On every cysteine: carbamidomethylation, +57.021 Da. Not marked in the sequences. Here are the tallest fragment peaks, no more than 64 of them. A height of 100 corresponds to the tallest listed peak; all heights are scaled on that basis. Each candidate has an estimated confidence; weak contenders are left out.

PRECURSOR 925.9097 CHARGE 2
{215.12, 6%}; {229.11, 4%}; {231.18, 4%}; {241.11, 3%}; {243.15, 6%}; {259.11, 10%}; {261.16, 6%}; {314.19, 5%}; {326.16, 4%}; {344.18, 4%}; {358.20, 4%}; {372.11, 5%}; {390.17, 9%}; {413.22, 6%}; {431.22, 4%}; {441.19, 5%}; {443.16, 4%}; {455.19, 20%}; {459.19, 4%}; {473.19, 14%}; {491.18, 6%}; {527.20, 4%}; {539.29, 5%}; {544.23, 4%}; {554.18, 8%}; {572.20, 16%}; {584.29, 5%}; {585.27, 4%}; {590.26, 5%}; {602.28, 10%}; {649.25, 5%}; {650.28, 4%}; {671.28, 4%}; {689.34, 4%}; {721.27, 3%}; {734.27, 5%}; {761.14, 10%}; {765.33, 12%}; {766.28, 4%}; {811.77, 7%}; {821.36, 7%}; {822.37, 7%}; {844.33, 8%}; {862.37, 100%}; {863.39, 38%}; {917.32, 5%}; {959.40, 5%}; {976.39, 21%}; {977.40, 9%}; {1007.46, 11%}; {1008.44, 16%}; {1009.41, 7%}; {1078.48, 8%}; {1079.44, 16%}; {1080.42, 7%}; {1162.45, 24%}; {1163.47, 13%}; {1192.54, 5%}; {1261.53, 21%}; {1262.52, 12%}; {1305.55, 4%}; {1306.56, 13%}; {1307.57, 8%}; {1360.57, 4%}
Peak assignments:
* 231.18 = a2
* 241.11 = b2-H2O
* 243.15 = y3-H2O
* 259.11 = b2
* 261.16 = y3
* 358.20 = y4-H2O
* 372.11 = b3-H2O
* 390.17 = b3
* 473.19 = b4-H2O
* 491.18 = b4
* 539.29 = y5
* 572.20 = b5-H2O
* 590.26 = b5
* 671.28 = b6-H2O
* 689.34 = b6
* 765.33 = y7
* 766.28 = y7 isotope
* 844.33 = y8-H2O
* 862.37 = y8
* 863.39 = y8 isotope
* 959.40 = y9-NH3
* 976.39 = y9
* 977.40 = y9 isotope
* 1162.45 = y10
* 1163.47 = y10 isotope
* 1261.53 = y11
* 1262.52 = y11 isotope
* 1360.57 = y12
Peptide matches:
  EEMTVVWNPPEYDGGK: 90%
Formula: C82H119N19O28S; Calculated mass: 1849.8193 Da; Mass error: -7.8 ppm; Share of listed intensity explained: 60%; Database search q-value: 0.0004; Protein match: Titin (TTN, Q8WZ42); Location: 19337-19352; Measured neutral mass: 1849.805 Da; Residues the ladder does not order: P10-E11, Y12-D13, G14-K16

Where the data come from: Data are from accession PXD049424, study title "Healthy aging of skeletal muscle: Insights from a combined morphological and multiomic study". The sample was sourced from Homo sapiens. Experimental condition: material: skeletal muscle biopsy; clinical group: healthy (no neuromuscular disorder); extract: whole tissue protein lysate, tryptic digest. Digestion was done with trypsin. The peptide ions were fragmented by HCD; the mass spectrometer was Orbitrap Fusion Lumos. Fragment masses are of low resolution, good to about 0.5 m/z.